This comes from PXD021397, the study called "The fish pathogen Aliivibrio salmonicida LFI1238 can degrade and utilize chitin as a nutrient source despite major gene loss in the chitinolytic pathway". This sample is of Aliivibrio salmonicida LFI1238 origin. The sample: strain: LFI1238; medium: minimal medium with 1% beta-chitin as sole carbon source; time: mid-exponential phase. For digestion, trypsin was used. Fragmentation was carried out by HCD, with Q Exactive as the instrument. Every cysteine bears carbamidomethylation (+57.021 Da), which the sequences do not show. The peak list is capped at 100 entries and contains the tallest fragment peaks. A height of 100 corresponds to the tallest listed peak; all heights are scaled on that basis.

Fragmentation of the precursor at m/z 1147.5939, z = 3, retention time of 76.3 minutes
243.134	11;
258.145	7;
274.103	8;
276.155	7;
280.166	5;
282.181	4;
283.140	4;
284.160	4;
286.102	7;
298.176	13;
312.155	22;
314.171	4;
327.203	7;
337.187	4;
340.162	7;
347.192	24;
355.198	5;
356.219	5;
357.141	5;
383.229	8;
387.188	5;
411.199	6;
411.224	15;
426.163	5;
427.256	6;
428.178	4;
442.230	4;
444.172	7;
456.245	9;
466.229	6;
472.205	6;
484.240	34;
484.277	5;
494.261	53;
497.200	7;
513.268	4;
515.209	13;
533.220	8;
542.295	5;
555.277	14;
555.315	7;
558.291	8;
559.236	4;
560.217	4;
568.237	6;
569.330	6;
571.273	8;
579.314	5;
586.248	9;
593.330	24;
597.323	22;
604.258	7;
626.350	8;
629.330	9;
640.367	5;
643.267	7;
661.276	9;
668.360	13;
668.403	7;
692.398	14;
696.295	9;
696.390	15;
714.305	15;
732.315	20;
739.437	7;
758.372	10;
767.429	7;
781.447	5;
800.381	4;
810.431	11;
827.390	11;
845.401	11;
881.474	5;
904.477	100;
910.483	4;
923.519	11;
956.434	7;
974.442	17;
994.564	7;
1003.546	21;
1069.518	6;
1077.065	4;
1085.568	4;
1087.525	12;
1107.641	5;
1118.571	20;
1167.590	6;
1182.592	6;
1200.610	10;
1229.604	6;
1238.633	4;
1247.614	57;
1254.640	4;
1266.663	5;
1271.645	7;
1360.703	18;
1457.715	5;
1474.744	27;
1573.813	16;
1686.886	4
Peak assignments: 243.134 IE internal, 258.145 y2-18, 274.103 SGE internal, 276.155 y2, 280.166 PLS-18 internal, 282.181 IAP internal, 286.102 b3-18, 298.176 PLS internal, 312.155 DVP internal, 314.171 AIE internal, 327.203 IVN internal, 347.192 y3, 355.198 PLSG internal, 356.219 IEI internal, 387.188 LSGE internal, 411.224 VPDV internal, 427.256 AIEI internal, 444.172 b5-18, 456.245 EIVN internal, 472.205 NIED internal, 484.240 PLSGE internal, 494.261 y4, 515.209 b6-18, 533.220 b6, 558.291 PDVVF internal, 586.248 b7-18, 593.330 y5, 597.323 PLSGEI internal, 604.258 b7, 629.330 PDVVFA internal, 643.267 b8-18, 661.276 b8, 692.398 y6, 714.305 b9-18, 732.315 b9, 827.390 b10-18, 845.401 b10, 904.477 y8, 956.434 b11-18, 974.442 b11, 1003.546 y9, 1069.518 b12-18, 1085.568 y20^2, 1087.525 b12, 1118.571 y10, 1182.592 b13-18, 1200.610 b13, 1229.604 y11-18, 1247.614 y11, 1271.645 b14, 1360.703 y12, 1457.715 y13-17, 1474.744 y13, 1573.813 y14, 1686.886 y15
Best candidate: SSESAAAGAIEIIAPLSGEIVNIEDVPDVVFAEK (confidence 0.99)
Modified residues: none | Formula: C152H246N36O54 | Calculated mass: 3439.7610 Da | Precursor mass error: -0.3 ppm | Intensity explained: 74% | Bond coverage: 22 of 33 | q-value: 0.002 | Protein match: PTS system glucose-specific EIIA component (crr, B6EJR2) | Location: 12-45 | Species: Aliivibrio salmonicida | Measured neutral mass: 3439.760 Da | Specificity: one end was not made by the enzyme | Order taken from the database: S1-A6, P15-E19, P27-D28, E33-K34